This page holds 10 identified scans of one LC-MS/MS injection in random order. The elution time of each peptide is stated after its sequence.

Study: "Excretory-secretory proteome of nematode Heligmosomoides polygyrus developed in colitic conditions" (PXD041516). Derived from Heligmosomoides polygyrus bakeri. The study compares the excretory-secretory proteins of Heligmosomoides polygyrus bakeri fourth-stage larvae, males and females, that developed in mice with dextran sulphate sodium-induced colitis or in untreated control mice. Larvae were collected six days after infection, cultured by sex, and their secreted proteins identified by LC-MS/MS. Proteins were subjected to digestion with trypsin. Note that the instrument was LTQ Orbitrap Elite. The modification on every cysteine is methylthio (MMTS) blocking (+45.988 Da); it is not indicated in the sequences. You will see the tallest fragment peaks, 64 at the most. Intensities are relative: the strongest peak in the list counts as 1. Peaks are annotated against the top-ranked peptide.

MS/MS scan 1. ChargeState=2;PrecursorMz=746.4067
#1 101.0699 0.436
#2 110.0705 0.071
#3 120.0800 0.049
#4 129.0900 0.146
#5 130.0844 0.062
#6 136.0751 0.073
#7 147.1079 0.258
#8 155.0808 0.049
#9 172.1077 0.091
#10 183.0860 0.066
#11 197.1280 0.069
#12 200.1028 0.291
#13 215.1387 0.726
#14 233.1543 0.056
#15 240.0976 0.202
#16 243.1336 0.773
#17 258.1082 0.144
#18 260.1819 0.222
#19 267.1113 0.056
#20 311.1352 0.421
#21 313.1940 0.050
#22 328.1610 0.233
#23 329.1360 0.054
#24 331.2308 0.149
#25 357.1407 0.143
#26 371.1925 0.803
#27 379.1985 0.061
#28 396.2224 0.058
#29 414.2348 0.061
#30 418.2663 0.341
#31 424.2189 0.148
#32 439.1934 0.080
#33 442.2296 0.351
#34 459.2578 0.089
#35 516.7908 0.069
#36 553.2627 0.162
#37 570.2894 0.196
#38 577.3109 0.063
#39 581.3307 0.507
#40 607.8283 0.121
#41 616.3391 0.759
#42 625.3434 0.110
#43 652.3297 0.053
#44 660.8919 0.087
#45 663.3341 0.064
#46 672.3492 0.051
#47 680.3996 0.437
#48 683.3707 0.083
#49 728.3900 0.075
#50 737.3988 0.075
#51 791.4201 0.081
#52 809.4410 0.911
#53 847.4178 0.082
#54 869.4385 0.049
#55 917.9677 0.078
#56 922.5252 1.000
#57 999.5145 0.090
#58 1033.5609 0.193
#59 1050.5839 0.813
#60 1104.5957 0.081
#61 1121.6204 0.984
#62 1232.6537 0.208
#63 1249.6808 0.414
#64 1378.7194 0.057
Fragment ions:
mz,ion
922.5252,y8
1121.6204,y10
809.4410,y7
1050.5839,y9
371.1925,b3
243.1336,b2
616.3391,y11-H2O(2+)
215.1387,a2
581.3307,y5
680.3996,y6
101.0699,Q immonium
1249.6808,y11
442.2296,b4
418.2663,y4
200.1028,int. QA
328.1610,int. QAQ
1232.6537,y11-NH3
240.0976,int. EQ-H2O
570.2894,b5
1033.5609,y9-NH3
553.2627,b5-NH3
331.2308,y3
424.2189,b4-H2O
258.1082,int. EQ
625.3434,y11(2+)
172.1077,int. QA-CO
683.3707,b6
1104.5957,y10-NH3
737.3988,p-H2O(2+)
136.0751,Y immonium
516.7908,y9-H2O(2+)
130.0844,y1-NH3
414.2348,a4
396.2224,y7-H2O(2+)
1378.7194,y12
Plausible peptides:
1. LEQAQLEVYSAIK: 0.99
tR = 93.2 min

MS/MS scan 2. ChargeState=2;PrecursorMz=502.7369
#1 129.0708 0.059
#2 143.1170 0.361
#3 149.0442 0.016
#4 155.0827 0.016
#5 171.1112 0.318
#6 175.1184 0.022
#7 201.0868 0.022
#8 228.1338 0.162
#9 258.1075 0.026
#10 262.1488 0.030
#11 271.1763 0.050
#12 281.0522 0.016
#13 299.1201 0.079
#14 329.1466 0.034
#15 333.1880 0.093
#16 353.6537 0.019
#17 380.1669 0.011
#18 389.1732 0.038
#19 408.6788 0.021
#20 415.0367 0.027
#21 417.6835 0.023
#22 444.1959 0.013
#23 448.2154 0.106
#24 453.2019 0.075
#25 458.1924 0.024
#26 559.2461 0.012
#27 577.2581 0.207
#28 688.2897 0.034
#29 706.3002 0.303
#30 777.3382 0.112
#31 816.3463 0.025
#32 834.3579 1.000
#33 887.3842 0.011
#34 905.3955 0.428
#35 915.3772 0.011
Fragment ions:
mz,ion
834.3579,y8
905.3955,y9
143.1170,a2
171.1112,b2
706.3002,y6
577.2581,y5
228.1338,b3
777.3382,y7
448.2154,y4
333.1880,y3
453.2019,y9(2+)
389.1732,y7(2+)
688.2897,y6-H2O
329.1466,int. AGAE
262.1488,y2
258.1075,int. GAE
816.3463,y8-H2O
417.6835,y8(2+)
175.1184,y1
201.0868,int. AE
408.6788,y8-H2O(2+)
353.6537,y6(2+)
444.1959,y9-H2O(2+)
559.2461,y5-H2O
887.3842,y9-H2O
380.1669,y7-H2O(2+)
Plausible peptides:
1. VAGAEEDASR: 0.99
tR = 26.0 min

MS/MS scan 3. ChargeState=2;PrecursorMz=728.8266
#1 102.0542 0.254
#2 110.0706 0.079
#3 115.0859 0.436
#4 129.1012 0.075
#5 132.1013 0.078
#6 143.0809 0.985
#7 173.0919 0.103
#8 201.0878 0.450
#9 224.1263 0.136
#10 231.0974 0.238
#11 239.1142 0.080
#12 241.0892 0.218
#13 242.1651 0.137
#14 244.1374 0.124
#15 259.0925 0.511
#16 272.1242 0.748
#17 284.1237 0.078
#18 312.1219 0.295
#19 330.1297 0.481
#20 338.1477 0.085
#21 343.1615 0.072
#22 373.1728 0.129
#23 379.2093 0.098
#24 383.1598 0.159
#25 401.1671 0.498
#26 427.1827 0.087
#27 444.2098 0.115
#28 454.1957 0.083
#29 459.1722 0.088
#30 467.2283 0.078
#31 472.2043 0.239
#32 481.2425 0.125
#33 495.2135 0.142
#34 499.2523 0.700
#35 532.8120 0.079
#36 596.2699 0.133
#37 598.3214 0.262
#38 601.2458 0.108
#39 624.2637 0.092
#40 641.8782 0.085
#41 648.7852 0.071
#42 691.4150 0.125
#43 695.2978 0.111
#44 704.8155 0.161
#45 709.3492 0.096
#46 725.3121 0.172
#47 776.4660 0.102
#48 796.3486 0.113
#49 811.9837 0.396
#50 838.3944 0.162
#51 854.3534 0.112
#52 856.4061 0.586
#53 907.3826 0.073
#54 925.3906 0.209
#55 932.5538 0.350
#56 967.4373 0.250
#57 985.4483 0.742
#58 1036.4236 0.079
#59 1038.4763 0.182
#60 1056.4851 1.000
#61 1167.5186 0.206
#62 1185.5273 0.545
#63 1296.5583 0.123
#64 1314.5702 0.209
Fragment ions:
mz,ion
1056.4851,y9
143.0809,b2
272.1242,b3
985.4483,y8
499.2523,y4
856.4061,y7
1185.5273,y10
259.0925,int. EE
401.1671,b4
330.1297,int. AEE
201.0878,int. AE
115.0859,a2
312.1219,int. AEE-H2O
598.3214,y5
102.0542,E immonium
967.4373,y8-H2O
472.2043,b5
231.0974,int. TE
1314.5702,y11
1167.5186,y10-H2O
1038.4763,y9-H2O
838.3944,y7-H2O
383.1598,b4-H2O
373.1728,a4
481.2425,y4-H2O
1296.5583,y11-H2O
444.2098,a5
601.2458,b6
173.0919,int. AE-CO
709.3492,y6-H2O
459.1722,int. EEAE
454.1957,b5-H2O
239.1142,int. HT
110.0706,H immonium
132.1013,y1
467.2283,int. EVHT
648.7852,y11-H2O(2+)
Plausible peptides:
1. AAEEAEEEVHTEL: 0.99
tR = 69.5 min

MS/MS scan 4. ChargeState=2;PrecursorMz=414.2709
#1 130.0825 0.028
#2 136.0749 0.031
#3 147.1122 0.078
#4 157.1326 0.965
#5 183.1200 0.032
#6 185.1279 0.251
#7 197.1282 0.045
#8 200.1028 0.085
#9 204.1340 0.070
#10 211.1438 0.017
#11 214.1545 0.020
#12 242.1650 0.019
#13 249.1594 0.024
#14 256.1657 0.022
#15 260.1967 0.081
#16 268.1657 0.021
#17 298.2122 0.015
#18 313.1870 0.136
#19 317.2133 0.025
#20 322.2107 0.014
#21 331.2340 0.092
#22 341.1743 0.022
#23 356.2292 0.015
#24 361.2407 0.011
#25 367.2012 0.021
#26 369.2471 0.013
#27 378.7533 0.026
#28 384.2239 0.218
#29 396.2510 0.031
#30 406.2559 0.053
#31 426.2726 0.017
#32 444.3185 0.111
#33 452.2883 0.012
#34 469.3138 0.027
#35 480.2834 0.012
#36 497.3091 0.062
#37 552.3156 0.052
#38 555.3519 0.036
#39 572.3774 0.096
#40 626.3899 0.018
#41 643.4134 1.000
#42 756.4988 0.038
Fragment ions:
mz,ion
643.4134,y6
157.1326,a2
185.1279,b2
384.2239,b4
313.1870,int. IAQ
444.3185,y4
572.3774,y5
331.2340,y3
200.1028,int. AQ
260.1967,y2
147.1122,y1
497.3091,b5
756.4988,y7
555.3519,y5-NH3
469.3138,a5
378.7533,y7(2+)
256.1657,b3
367.2012,b4-NH3
626.3899,y6-NH3
426.2726,int. IAQL
356.2292,a4
298.2122,int. LAI
322.2107,y6(2+)
480.2834,b5-NH3
Plausible peptides:
1. AIAQLAIK: 0.99
tR = 70.3 min

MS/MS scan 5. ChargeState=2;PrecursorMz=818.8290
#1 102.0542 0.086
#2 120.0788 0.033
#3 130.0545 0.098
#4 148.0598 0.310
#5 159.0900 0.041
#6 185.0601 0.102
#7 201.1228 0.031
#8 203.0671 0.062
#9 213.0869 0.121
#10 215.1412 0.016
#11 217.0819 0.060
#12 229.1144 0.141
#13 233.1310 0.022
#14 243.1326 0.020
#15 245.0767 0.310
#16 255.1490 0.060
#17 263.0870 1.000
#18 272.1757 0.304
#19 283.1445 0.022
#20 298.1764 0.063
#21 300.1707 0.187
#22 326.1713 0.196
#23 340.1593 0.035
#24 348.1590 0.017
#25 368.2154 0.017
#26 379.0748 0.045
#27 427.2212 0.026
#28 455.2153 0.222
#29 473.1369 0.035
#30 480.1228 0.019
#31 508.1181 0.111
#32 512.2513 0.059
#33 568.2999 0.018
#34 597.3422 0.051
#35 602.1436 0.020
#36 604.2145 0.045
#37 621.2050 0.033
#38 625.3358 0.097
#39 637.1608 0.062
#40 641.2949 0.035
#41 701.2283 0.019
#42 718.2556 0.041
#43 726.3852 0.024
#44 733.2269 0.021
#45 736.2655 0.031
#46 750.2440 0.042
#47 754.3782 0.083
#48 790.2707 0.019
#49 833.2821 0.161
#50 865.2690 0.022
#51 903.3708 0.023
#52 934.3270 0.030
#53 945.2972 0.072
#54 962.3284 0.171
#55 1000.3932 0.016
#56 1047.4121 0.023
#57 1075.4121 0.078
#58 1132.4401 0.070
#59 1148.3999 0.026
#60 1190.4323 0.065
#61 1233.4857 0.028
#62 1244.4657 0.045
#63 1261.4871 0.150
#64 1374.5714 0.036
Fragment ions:
mz,ion
263.0870,y2
148.0598,y1
245.0767,y2-H2O
272.1757,a2
455.2153,int. PDIE
326.1713,int. LPD
300.1707,b2
1261.4871,b10
213.0869,int. PD
508.1181,int. ECND
625.3358,b5
102.0542,E immonium
754.3782,b6
1132.4401,b9
512.2513,b4
597.3422,a5
604.2145,int. PDIEC
379.0748,int. CND
1244.4657,b10-NH3
159.0900,W immonium
718.2556,int. PDIECN
1374.5714,b11
1233.4857,a10
726.3852,a6
903.3708,b7
865.2690,y7-H2O
243.1326,int. IE
215.1412,int. IE-CO
1000.3932,b8-NH3
Plausible peptides:
1. WLPDIECNDEIDE: 0.99
tR = 135.3 min

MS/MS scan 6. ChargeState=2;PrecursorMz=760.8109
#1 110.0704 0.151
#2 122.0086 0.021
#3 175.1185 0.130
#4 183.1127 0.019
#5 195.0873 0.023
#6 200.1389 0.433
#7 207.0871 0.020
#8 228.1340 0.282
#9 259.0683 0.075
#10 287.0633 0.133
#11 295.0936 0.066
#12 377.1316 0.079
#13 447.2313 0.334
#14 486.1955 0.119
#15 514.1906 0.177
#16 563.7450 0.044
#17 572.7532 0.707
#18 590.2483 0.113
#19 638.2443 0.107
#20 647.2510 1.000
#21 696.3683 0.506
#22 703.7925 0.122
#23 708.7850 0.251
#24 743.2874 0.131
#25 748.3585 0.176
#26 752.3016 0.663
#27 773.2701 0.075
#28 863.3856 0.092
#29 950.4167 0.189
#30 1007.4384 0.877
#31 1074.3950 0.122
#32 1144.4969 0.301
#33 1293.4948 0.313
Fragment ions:
mz,ion
647.2510,y12(2+)
1007.4384,y10
572.7532,y11(2+)
752.3016,p-NH3(2+)
200.1389,a2
447.2313,y4
1293.4948,y12
1144.4969,y11
228.1340,b2
950.4167,y9
514.1906,b4
748.3585,y7
110.0704,H immonium
287.0633,int. CH
175.1185,y1
1074.3950,b10
703.7925,y13(2+)
486.1955,a4
638.2443,y12-H2O(2+)
863.3856,y8
377.1316,b3
259.0683,int. CH-CO
773.2701,b7
563.7450,y11-H2O(2+)
195.0873,int. HG
Plausible peptides:
1. NICHGSDSVDSANR: 0.99
tR = 45.4 min

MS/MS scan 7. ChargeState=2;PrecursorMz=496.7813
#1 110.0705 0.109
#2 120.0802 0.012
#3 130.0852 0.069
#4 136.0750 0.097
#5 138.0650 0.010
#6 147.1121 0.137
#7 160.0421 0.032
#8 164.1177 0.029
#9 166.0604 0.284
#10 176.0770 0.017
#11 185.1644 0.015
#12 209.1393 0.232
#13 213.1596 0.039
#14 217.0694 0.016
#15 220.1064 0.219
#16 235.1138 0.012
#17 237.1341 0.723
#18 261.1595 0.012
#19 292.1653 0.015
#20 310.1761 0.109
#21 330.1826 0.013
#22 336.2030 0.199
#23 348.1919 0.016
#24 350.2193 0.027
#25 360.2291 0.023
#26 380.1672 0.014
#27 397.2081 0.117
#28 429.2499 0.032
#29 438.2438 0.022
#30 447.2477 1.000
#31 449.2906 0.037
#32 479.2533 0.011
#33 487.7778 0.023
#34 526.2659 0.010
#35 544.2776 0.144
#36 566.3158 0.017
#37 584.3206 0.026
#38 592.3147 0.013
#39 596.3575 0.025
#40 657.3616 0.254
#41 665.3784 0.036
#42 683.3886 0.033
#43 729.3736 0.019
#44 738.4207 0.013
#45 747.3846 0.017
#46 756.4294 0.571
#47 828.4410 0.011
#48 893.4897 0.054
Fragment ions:
mz,ion
447.2477,y7(2+)
237.1341,b2
756.4294,y6
657.3616,y5
209.1393,a2
336.2030,b3
544.2776,y4
147.1121,y1
397.2081,y3
110.0705,H immonium
310.1761,y2
136.0750,Y immonium
130.0852,y1-NH3
893.4897,y7
213.1596,int. VI
449.2906,b4
665.3784,b6-H2O
683.3886,b6
350.2193,int. HVI
596.3575,b5
487.7778,p-H2O(2+)
360.2291,int. VIF
438.2438,y7-H2O(2+)
348.1919,int. IFS
185.1644,int. VI-CO
292.1653,y2-H2O
738.4207,y6-H2O
330.1826,int. IFS-H2O
261.1595,int. IF
120.0802,F immonium
828.4410,b7-H2O
526.2659,y4-H2O
Plausible peptides:
1. VHVIFSYK: 0.99
tR = 79.0 min

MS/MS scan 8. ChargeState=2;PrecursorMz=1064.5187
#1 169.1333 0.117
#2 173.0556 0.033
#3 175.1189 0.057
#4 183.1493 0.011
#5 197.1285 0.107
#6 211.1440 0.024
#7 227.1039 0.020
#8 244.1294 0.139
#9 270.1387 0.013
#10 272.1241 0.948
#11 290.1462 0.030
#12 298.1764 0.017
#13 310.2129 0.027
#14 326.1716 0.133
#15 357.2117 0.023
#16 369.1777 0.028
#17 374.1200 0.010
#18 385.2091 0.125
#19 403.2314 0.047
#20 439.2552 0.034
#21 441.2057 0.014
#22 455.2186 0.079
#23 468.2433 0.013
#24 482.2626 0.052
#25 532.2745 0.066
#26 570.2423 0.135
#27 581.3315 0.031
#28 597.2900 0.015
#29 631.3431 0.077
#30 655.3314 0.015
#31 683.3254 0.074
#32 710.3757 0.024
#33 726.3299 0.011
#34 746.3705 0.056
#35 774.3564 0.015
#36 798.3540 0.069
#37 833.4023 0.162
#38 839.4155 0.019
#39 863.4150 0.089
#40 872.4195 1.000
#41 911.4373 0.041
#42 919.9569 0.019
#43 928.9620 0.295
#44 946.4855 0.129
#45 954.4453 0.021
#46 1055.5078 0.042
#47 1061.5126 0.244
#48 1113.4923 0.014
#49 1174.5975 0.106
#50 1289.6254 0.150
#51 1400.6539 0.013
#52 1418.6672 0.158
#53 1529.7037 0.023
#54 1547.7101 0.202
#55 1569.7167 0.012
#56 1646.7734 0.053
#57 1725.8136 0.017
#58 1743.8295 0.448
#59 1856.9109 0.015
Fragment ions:
mz,ion
872.4195,y15(2+)
272.1241,b3
1743.8295,y15
928.9620,y16(2+)
1061.5126,y9
1547.7101,y13
833.4023,y7
1418.6672,y12
1289.6254,y11
244.1294,a3
570.2423,int. PVEED
326.1716,int. PVE
946.4855,y8
385.2091,b4
169.1333,int. PV-CO
197.1285,int. PV
1174.5975,y10
863.4150,y15-H2O(2+)
631.3431,y5
683.3254,int. PVEEDI
532.2745,y4
175.1189,y1
746.3705,y6
1646.7734,y14
482.2626,b5
403.2314,y3
1055.5078,p-H2O(2+)
439.2552,int. LPVE
173.0556,b2
581.3315,b6
290.1462,y2
310.2129,int. VLP
710.3757,b7
211.1440,int. LP
1529.7037,y13-H2O
357.2117,a4
954.4453,b9
919.9569,y16-H2O(2+)
839.4155,b8
1725.8136,b16
1856.9109,y16
774.3564,y13(2+)
1400.6539,y12-H2O
183.1493,int. LP-CO
374.1200,int. EED
Plausible peptides:
1. DGVLPVEEDIDLSDVELDR: 0.99
tR = 133.3 min

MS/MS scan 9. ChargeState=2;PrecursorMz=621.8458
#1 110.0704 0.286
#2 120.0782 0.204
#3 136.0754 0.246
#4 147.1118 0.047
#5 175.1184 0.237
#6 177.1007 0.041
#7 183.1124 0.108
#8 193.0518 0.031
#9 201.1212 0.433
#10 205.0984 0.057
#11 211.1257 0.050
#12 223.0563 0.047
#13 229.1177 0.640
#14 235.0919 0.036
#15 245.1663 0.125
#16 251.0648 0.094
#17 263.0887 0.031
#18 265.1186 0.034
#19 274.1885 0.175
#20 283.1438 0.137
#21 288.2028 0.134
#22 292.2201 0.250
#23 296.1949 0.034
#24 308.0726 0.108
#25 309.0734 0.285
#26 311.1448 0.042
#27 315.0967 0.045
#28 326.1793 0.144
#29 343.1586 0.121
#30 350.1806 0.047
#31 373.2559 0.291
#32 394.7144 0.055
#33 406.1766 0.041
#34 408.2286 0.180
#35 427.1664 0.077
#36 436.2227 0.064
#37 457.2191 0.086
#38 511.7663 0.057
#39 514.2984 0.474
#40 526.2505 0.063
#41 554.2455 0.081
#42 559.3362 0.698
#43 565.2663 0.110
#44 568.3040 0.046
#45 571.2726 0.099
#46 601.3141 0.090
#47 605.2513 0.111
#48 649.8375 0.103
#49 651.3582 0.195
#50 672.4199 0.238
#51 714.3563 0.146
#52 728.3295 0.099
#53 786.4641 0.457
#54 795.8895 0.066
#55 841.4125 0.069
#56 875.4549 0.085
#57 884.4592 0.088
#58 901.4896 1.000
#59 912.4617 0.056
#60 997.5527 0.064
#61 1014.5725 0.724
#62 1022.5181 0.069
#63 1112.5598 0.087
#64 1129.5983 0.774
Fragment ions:
mz,ion
901.4896,y7
1129.5983,y9
1014.5725,y8
559.3362,y4
229.1177,b2
786.4641,y6
201.1212,a2
373.2559,y3
672.4199,y5
175.1184,y1
274.1885,y2
343.1586,int. IDN
571.2726,b5
884.4592,y7-NH3
554.2455,b5-NH3
997.5527,y8-NH3
Plausible peptides:
1. IDIDNLWVVR: 0.99
tR = 132.3 min

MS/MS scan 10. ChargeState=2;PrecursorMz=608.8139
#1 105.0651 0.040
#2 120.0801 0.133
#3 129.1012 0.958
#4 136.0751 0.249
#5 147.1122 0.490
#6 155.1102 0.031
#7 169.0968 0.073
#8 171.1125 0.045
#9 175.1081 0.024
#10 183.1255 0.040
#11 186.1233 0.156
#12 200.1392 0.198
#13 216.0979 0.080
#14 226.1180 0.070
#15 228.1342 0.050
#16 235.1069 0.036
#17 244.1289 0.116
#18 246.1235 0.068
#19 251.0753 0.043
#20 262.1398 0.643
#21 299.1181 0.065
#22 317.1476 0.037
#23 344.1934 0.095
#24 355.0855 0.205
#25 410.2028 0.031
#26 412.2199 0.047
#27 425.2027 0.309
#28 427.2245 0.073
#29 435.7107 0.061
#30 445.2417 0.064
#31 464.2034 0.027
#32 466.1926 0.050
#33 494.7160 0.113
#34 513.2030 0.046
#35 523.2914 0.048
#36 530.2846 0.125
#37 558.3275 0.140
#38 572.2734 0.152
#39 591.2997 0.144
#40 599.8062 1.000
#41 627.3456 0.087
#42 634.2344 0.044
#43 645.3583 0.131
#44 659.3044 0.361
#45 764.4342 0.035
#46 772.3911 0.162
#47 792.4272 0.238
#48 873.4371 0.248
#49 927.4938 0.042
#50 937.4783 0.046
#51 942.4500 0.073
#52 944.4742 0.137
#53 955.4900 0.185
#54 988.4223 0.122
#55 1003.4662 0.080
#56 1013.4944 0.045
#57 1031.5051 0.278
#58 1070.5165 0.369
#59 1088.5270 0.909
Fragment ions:
mz,ion
599.8062,p-H2O(2+)
129.1012,y1-H2O
1088.5270,y10
262.1398,y2
147.1122,y1
1070.5165,b10
659.3044,y5
425.2027,y3
1031.5051,y9
136.0751,Y immonium
873.4371,y7
792.4272,b8
955.4900,b9
772.3911,y6
186.1233,b2
572.2734,y4
558.3275,b6
944.4742,y8
120.0801,F immonium
645.3583,b7
244.1289,y2-H2O
344.1934,b4
627.3456,b7-H2O
216.0979,int. GSA
169.0968,b2-NH3
445.2417,b5
937.4783,b9-H2O
1013.4944,y9-H2O
927.4938,a9
317.1476,int. GSAT
235.1069,int. SF
764.4342,a8
Plausible peptides:
1. KGSATISFYDK: 0.99
tR = 59.4 min